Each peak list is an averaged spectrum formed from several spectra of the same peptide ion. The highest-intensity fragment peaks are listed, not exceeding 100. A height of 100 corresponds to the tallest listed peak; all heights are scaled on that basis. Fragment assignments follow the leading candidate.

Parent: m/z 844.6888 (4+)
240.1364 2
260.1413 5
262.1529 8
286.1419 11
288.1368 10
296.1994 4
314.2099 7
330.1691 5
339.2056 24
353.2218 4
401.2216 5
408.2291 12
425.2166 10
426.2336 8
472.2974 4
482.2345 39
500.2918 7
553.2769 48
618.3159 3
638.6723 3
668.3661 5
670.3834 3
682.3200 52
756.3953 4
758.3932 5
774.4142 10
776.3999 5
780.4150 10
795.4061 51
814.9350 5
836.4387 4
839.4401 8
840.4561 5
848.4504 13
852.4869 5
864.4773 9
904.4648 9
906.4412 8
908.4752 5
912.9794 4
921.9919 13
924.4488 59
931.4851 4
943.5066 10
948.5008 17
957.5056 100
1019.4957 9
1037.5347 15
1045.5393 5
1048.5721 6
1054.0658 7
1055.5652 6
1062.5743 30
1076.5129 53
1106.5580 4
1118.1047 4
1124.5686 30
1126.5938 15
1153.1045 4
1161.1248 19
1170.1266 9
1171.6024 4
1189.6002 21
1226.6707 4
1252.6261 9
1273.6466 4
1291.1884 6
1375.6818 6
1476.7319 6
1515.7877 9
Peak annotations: y(2) = 262.15; y(3) = 425.22; y(4) = 482.23; y(5) = 553.28; y(6) = 682.32; y(7) = 795.41; y(8) = 924.45; y(9) = 1037.53; y(10) = 1124.57; y(11) = 1252.63; y(22)³⁺ = 836.44; b(3) = 286.14; b(7) = 756.40; b(15)²⁺ = 848.45; b(16)²⁺ = 921.99; b(17)²⁺ = 957.51; b(17)³⁺ = 638.67; b(19)²⁺ = 1062.57; b(20)²⁺ = 1126.59; b(21)²⁺ = 1170.13; b(21)³⁺ = 780.42; b(22)²⁺ = 1226.67; b(23)²⁺ = 1291.19; y(8)-H2O = 906.44; y(10)-H2O = 1106.56; y(14)-H2O = 1515.79; y(14)-H2O²⁺ = 758.39; b(8)-H2O²⁺ = 426.23; b(15)-H2O²⁺ = 839.44; b(16)-H2O²⁺ = 912.98; b(17)-H2O²⁺ = 948.50; b(19)-NH3²⁺ = 1054.07; b(21)-H2O²⁺ = 1161.12; int. SLE = 330.17; int. PLQ = 339.21; int. PLQSLE = 668.37
Assignment: EGVINKDINGVVRWDFAPLQSLELEAGYSR
Confidence: very strong, 99%
PTMs: none
Monoisotopic mass: 3374.7259 Da
Share of listed intensity explained: 72%
Backbone bonds with an ion: 16 of 29
From protein: Ferrienterobactin receptor (fepA, P05825)
Protein positions: 248-277

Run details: Taxon: Escherichia coli. The peptide ions were fragmented by HCD.